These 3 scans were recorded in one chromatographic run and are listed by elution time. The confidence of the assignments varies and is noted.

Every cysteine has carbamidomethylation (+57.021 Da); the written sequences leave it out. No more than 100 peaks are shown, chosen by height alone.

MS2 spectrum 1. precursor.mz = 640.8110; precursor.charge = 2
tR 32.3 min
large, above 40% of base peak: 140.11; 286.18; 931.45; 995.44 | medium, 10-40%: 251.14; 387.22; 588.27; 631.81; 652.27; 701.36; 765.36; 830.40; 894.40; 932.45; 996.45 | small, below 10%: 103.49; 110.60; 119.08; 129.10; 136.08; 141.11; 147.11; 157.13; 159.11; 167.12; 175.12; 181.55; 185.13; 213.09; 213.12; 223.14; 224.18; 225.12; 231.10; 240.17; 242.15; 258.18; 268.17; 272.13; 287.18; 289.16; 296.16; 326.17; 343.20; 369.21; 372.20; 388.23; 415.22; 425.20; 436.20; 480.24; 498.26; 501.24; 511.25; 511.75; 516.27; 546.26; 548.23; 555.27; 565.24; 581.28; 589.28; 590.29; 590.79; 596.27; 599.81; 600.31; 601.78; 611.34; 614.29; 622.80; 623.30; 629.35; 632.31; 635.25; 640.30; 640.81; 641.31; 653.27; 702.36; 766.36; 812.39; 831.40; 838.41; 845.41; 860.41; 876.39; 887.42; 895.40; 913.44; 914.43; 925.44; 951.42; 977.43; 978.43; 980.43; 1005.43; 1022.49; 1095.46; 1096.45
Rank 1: TK(prop)TEISEM(ox)NR - good, 90%
Protein: Keratin, type II cytoskeletal 8 (KRT8, P05787)
Peak labels: 175.12: y1 | 213.09: int. TE-H2O | 231.10: int. TE | 258.18: a2 | 268.17: b2-H2O | 272.13: y2-NH3 | 286.18: b2 | 287.18: b2 13C | 289.16: y2 | 369.21: b3-H2O | 372.20: y3-CH4SO | 387.22: b3 | 388.23: b3 13C | 415.22: int. K(prop)TE | 436.20: y3 | 498.26: b4-H2O | 501.24: y4-CH4SO | 516.27: b4 | 565.24: y4 | 581.28: y9-H2O²⁺ | 588.27: y5-CH4SO | 589.28: y5-CH4SO 13C | 590.29: y9²⁺ | 590.79: y9²⁺ 13C | 611.34: b5-H2O | 629.35: b5 | 631.81: parent-H2O²⁺ | 632.31: parent-H2O²⁺ 13C | 635.25: y5-NH3 | 640.81: parent²⁺ | 641.31: parent²⁺ 13C | 652.27: y5 | 653.27: y5 13C | 701.36: y6-CH4SO | 702.36: y6-CH4SO 13C | 765.36: y6 | 766.36: y6 13C | 830.40: y7-CH4SO | 831.40: y7-CH4SO 13C | 876.39: y7-H2O | 894.40: y7 | 895.40: y7 13C | 931.45: y8-CH4SO | 932.45: y8-CH4SO 13C | 977.43: y8-H2O | 995.44: y8 | 996.45: y8 13C

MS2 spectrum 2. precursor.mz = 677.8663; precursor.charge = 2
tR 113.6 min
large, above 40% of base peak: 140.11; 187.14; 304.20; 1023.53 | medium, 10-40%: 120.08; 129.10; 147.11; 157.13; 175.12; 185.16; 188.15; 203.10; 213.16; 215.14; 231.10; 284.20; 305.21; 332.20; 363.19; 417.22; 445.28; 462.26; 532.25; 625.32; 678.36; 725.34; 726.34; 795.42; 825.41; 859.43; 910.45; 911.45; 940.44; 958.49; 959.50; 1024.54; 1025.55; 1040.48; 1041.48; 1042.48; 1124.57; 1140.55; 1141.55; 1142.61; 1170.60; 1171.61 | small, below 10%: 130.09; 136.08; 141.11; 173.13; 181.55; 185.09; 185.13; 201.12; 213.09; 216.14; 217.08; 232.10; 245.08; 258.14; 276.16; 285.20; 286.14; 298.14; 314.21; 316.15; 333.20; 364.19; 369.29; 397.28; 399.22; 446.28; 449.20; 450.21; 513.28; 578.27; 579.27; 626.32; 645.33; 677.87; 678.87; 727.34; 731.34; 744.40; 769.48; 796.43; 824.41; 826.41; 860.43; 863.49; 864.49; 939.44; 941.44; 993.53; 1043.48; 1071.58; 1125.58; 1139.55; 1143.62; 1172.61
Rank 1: K(prop)FLDGIYVSEK - good, 90%
Protein: Large ribosomal subunit protein uL6 (RPL9, P32969)
Peak labels: 120.08: immonium F | 129.10: y1-H2O | 130.09: y1-NH3 | 136.08: immonium Y | 147.11: y1 | 157.13: a1 | 258.14: y2-H2O | 276.16: y2 | 286.14: int. LDG | 298.14: int. VSE-H2O | 304.20: a2 | 305.21: a2 13C | 316.15: int. VSE | 332.20: b2 | 333.20: b2 13C | 363.19: y3 | 364.19: y3 13C | 399.22: int. LDGI | 445.28: b3 | 446.28: b3 13C | 449.20: int. DGIY | 462.26: y4 | 625.32: y5 | 626.32: y5 13C | 677.87: parent²⁺ | 795.42: y7 | 796.43: y7 13C | 910.45: y8 | 911.45: y8 13C | 1023.53: y9 | 1024.54: y9 13C | 1025.55: y9 13C2 | 1170.60: y10 | 1171.61: y10 13C | 1172.61: y10 13C2

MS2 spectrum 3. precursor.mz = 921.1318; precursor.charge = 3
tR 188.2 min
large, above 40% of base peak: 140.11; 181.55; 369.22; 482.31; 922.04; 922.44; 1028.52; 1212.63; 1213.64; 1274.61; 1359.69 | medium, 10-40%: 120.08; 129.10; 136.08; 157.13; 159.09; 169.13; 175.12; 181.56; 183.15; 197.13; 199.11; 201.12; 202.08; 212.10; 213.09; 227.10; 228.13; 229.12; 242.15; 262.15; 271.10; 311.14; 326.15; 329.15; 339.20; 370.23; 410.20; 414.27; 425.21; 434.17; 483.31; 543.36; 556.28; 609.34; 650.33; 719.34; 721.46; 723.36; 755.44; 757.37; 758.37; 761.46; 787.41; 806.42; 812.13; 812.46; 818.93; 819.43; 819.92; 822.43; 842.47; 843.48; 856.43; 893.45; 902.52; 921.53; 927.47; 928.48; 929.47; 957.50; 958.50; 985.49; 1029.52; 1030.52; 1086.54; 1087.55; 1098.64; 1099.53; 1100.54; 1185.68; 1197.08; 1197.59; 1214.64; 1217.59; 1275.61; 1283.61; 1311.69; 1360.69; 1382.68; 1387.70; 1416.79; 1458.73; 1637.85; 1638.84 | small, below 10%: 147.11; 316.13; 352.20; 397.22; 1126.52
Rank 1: NSSYFVEWIPNNVK(prop)VAVCDIPPR isolated at M+1 - tentative, 40%
Peak labels: 120.08: immonium F | 136.08: immonium Y | 159.09: immonium W | 175.12: y1 | 202.08: b2 | 271.10: b3-H2O | 326.15: int. PNN | 352.20: y3-NH3 | 369.22: y3 | 370.23: y3 13C | 425.21: int. PNNV | 434.17: b4-H2O | 482.31: y4 | 483.31: y4 13C | 609.34: int. PNNVK(prop) | 757.37: y6 | 758.37: y6 13C | 856.43: y7 | 927.47: y8 | 928.48: y8 13C | 929.47: y8 13C2 | 1126.52: b9

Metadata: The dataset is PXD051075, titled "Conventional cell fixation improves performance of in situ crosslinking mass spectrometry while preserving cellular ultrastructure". Organisms in this study: Escherichia coli and Homo sapiens. The study tests whether pre-fixing cells with 4% formaldehyde, optionally followed by Triton X-100 permeabilization, preserves cell structure and improves in situ protein labeling and crosslinking for crosslinking mass spectrometry. These runs are monovalent NHS-ester labeling experiments in A549 lung carcinoma cells, comparing live cells with formaldehyde-fixed and fixed plus permeabilized cells, to measure the percent of the proteome labeled. Conditions of this sample: strain: A549; material: cells; treatment: 4% formaldehyde fixation; dose: 1 mM labeling reagent; time: 30 min labeling; medium: Ham's F-12K with 10% FBS. Proteolysis was carried out with trypsin. Peptides were fragmented with HCD and the spectra were recorded on Orbitrap Eclipse.